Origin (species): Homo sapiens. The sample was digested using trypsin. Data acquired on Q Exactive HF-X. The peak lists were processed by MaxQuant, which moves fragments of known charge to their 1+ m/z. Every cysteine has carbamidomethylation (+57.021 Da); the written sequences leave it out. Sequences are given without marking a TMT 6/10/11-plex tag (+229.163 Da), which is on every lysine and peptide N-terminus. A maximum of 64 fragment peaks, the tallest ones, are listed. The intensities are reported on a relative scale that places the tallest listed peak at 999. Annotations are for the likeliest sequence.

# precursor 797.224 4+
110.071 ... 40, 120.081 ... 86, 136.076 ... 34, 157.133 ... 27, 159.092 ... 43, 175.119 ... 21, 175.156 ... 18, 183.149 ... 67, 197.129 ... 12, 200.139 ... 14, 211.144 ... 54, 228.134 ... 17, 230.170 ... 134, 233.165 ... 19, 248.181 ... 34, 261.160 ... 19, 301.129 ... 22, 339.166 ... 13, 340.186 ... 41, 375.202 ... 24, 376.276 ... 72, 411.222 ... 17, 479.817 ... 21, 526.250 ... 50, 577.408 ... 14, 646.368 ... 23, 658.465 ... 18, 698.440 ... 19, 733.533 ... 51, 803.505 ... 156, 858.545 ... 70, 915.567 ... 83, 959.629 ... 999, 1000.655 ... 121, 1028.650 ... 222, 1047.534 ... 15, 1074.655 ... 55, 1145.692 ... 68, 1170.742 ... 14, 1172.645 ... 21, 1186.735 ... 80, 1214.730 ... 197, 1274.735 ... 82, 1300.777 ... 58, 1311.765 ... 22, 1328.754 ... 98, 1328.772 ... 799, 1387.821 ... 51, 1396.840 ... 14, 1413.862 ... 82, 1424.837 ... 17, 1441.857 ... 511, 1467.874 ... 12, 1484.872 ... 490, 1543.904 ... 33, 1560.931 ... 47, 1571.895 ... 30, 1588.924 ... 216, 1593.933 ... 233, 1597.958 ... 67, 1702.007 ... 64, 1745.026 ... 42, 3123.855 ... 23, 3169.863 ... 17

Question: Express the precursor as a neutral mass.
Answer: Neutral mass = 4 × (m/z − 1.00728) = 3184.867 Da.

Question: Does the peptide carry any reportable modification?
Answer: No, none.

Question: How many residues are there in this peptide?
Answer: It contains 20 residues.

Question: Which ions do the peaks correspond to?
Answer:
y(1)	376.28
y(2)	733.53
y(4)	959.63
y(5)	1074.66
y(6)	1145.69
y(7)	1274.74
y(8)	1387.82
y(9)	1484.87
y(10)	1597.96
y(11)	1745.03
b(2)	658.47
b(4)	858.55
b(5)	915.57
b(6)	1028.65
b(7)	1214.73
b(8)	1328.77
b(9)	1441.86
b(10)	1588.92
b(11)	1702.01
b(9)-NH3	1424.84
b(10)-NH3	1571.90
a(6)	1000.66
a(7)	1186.74
a(8)	1300.78
a(9)	1413.86
a(10)	1560.93
int. LP-CO	183.15
int. NL-CO	200.14
int. LP	211.14
int. NL	228.13
int. LF-CO	233.17
int. LF	261.16
int. WN	301.13
int. PLE	340.19
int. NLF	375.20
int. PLEA	411.22
int. PLEAD	526.25
F immonium	120.08
W immonium	159.09
intact tag	230.17

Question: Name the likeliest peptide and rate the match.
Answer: AKAEGLWNLFLPLEADPEKK
Estimated confidence: 99%

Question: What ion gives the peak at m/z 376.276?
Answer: For m/z 376.276, the assignment is y(1): the last residue (K), charge 1+.

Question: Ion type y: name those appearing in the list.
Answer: y1, y2, y4, y5, y6, y7, y8, y9, y10 and y11.